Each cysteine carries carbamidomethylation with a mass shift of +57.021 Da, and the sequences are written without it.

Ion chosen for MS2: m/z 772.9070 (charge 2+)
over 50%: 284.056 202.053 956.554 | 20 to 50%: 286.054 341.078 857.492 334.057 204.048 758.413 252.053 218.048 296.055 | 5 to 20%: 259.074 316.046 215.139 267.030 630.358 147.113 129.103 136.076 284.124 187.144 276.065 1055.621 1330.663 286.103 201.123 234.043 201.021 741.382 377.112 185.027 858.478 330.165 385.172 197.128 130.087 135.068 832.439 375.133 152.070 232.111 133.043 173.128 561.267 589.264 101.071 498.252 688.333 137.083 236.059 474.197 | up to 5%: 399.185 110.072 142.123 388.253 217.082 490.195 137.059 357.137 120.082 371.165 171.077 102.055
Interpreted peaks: 147.113 [y1], 388.253 [y3], 630.358 [y5], 758.413 [y6], 857.492 [y7], 956.554 [y8], 1055.621 [y9], 1330.663 [y11], 215.139 [b2], 330.165 [b3], 490.195 [b4], 589.264 [b5], 688.333 [b6], 129.103 [y1-H2O], 130.087 [y1-NH3], 741.382 [y6-NH3], 197.128 [b2-H2O], 187.144 [a2], 561.267 [a5], 371.165 [internal-QNQ], 375.133 [internal-DCV], 377.112 [internal-TDC], 101.071 [Q immonium], 133.043 [C(cam) immonium]
Top hit: LTDCVVVQNQQLK
Est. probability: 99%
Modifications: only the fixed ones
Calculated monoisotopic mass: 1543.8028 Da
Precursor error: -2.2 ppm
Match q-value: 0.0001
Source protein: Zgc:77366 (hnrnpa0a, Q6NYB0)
Residues: 36-48
Organism: Danio rerio
Measured neutral mass: 1543.799 Da
Order taken from the database: L1-T2, N9-Q10, Q11-L12

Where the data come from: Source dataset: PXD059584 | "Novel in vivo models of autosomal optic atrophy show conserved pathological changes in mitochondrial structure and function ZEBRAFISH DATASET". The sample material stems from Danio rerio. Conditions of this sample: material: larval heads. Cleavage enzyme: trypsin. The experiment used Q Exactive as its mass spectrometer. Note that fragments of known charge are reported as if singly charged.